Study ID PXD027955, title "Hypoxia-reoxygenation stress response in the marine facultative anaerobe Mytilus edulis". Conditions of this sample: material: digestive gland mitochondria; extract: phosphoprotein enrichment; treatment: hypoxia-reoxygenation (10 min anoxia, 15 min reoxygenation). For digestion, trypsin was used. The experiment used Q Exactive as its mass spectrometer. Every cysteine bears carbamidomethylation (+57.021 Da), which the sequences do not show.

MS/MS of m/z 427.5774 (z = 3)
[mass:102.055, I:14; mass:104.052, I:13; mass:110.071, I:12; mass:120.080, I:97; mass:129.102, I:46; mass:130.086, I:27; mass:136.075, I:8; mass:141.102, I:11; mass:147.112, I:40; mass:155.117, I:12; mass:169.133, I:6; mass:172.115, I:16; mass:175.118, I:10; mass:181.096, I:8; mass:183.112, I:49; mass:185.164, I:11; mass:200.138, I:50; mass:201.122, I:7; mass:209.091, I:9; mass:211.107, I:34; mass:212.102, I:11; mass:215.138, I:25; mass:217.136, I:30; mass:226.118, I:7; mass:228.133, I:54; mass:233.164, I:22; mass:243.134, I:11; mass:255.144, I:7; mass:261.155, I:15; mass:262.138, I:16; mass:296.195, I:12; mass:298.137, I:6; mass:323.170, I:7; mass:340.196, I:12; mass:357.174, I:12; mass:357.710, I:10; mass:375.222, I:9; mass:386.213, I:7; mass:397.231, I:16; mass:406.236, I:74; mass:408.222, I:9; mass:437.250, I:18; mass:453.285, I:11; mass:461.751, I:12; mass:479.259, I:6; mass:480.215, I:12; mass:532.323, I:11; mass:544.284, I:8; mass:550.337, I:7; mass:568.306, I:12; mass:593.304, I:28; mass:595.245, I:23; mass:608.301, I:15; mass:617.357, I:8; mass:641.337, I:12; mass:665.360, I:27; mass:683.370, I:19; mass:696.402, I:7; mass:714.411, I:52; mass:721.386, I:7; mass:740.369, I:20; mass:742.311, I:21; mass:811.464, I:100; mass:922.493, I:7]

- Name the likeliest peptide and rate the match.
  * LNLEPPNKIDK, secure, 99%

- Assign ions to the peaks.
  y1 at 147.11 | y2 at 262.14 | y3 at 375.22 | y5 at 617.36 | y6 at 714.41 | y6 2+ at 357.71 | y7 at 811.46 | y7 2+ at 406.24 | b2 at 228.13 | y1-H2O at 129.10 | y1-NH3 at 130.09 | y6-H2O at 696.40 | y7-H2O 2+ at 397.23 | y8-H2O at 922.49 | y8-H2O 2+ at 461.75 | b2-NH3 at 211.11 | a2 at 200.14 | int(PNK) at 340.20 | int(NLE) at 357.17 | int(PPNK) at 437.25 | int(PNKID) at 568.31 | int(PPNKID) at 665.36 | immonium E at 102.06

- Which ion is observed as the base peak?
  The peak at m/z 811.464 is assigned to y7, which represents the last 7 residues (PPNKIDK), charge 1+.

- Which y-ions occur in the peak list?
  y1, y2, y3, y5, y6 and y7.

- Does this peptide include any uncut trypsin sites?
  Cleavage did not occur after K8; the total is 1.

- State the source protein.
  NDUFA10 (MEDL_625, A0A8S3PP27), residues 306 to 316.